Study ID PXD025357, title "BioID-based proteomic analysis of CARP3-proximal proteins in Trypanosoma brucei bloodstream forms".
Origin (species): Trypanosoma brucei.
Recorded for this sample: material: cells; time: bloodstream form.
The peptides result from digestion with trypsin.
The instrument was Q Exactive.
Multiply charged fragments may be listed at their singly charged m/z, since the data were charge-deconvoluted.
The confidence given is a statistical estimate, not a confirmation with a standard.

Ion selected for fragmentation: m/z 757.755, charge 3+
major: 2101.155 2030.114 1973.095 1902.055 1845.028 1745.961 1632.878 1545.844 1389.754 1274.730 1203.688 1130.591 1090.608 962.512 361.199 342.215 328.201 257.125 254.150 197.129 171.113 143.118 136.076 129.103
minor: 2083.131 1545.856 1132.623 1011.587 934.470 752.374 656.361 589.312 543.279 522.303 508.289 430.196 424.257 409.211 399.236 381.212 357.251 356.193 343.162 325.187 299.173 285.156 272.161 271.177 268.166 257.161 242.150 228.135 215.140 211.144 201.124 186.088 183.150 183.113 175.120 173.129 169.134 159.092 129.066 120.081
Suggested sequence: GIAGAGVLSGVDALKPIYVEWR (confidence 0.99)
Formula: C105H167N27O29
Calculated mass: 2270.2423 Da
Bonds covered: 17 of 21
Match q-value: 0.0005
Organism: Trypanosoma brucei
Measured neutral mass: 2270.243 Da
Order not shown by the fragments: G1-I2, G10-V11, P16-I17, V19-E20
What each peak is:
175.120,y1
361.199,y2
589.312,y4
752.374,y5
962.512,y7
1090.608,y8
1203.688,y9
1274.730,y10
1389.754,y11
1545.844,y13
1632.878,y14
1745.961,y15
1845.028,y16
1902.055,y17
1973.095,y18
2030.114,y19
2101.155,y20
171.113,b2
242.150,b3
299.173,b4
2083.131,y20-H2O
508.289,b7-H2O
143.118,a2
271.177,a4
129.066,AG internal
173.129,LS-CO internal
183.113,LS-H2O internal
183.150,PI-CO internal
186.088,GAG internal
201.124,LS internal
211.144,PI internal
228.135,AGV internal
257.125,AGAG internal
285.156,GAGV internal
343.162,GVDA internal
136.076,imm(Y)
159.092,imm(W)